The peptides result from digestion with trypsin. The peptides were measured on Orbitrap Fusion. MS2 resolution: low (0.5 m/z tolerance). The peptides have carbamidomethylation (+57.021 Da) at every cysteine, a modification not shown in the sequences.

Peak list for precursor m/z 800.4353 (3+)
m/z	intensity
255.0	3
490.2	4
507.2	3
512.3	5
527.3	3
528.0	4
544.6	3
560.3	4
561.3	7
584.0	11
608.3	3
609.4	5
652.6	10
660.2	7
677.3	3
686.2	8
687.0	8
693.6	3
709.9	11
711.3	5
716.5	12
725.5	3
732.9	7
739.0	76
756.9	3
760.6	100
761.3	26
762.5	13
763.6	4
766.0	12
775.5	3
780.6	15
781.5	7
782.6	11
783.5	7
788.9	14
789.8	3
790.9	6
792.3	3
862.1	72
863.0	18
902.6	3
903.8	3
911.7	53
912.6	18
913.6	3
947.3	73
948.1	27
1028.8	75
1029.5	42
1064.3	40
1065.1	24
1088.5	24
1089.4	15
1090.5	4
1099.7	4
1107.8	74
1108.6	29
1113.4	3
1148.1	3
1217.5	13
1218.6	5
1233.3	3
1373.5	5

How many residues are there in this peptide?
It has 21 residues.

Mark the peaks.
255.0 is b3-H2O; 490.2 is b5-NH3; 507.2 is b5; 560.3 is b6-H2O; 561.3 is b6-NH3; 584.0 is y10++; 652.6 is y11++; 660.2 is b7-NH3; 677.3 is b7; 716.5 is y12++; 725.5 is y6; 739.0 is y19+++; 780.6 is y13++; 862.1 is y14++; 911.7 is y15++; 947.3 is y16++; 1028.8 is y17++; 1064.3 is y18++; 1107.8 is y19++; 1113.4 is b20++

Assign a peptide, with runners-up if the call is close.
  NASAYAVYQQHLATRPLQVLR: secure

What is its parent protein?
glutamate synthase (ferredoxin) (KP509_38G027700, A0A8T2Q2J3), residues 918 to 938.